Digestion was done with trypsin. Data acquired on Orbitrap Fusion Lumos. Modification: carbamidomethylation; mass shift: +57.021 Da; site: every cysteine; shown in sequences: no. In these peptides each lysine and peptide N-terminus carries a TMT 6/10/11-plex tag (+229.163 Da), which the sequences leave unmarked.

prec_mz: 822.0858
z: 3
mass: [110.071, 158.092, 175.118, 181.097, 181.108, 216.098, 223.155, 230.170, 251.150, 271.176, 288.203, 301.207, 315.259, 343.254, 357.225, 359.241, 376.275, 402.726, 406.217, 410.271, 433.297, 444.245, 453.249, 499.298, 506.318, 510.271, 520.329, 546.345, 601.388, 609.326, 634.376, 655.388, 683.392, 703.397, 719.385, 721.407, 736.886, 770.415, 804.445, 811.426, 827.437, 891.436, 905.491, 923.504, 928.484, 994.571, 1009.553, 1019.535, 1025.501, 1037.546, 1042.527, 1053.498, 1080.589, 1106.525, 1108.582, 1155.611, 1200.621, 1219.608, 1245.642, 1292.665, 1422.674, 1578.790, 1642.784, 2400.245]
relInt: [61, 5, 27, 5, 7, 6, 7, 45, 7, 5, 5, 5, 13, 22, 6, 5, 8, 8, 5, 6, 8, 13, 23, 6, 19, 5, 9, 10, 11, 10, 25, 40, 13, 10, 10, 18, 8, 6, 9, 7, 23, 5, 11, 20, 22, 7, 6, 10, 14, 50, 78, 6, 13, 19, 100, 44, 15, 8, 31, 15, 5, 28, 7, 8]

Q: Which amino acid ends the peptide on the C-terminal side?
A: It is arginine (R).

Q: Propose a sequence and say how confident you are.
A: IYQSTTNAHINTGDGVGM(ox)ALR
Posterior probability: 99%

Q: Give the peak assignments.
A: 110.071 immonium H | 158.092 y1-NH3 | 175.118 y1 | 216.098 int(QS) | 223.155 int(HI-CO) | 230.170 cleaved tag | 251.150 int(HI) | 271.176 y2-NH3 | 288.203 y2 | 315.259 a1 | 343.254 b1 | 359.241 y3 | 499.298 y5-CH4SO | 506.318 b2 | 634.376 b3 | 655.388 y7-CH4SO | 703.397 b4-H2O | 719.385 y7 | 721.407 b4 | 736.886 b11++ | 770.415 y8-CH4SO | 804.445 b5-H2O | 827.437 y9-CH4SO | 891.436 y9 | 905.491 b6-H2O | 923.504 b6 | 928.484 y10-CH4SO | 1009.553 a7 | 1019.535 b7-H2O | 1037.546 b7 | 1042.527 y11-CH4SO | 1080.589 a8 | 1106.525 y11 | 1108.582 b8 | 1155.611 y12-CH4SO | 1219.608 y12 | 1245.642 b9 | 1292.665 y13-CH4SO | 1578.790 y16-CH4SO | 1642.784 y16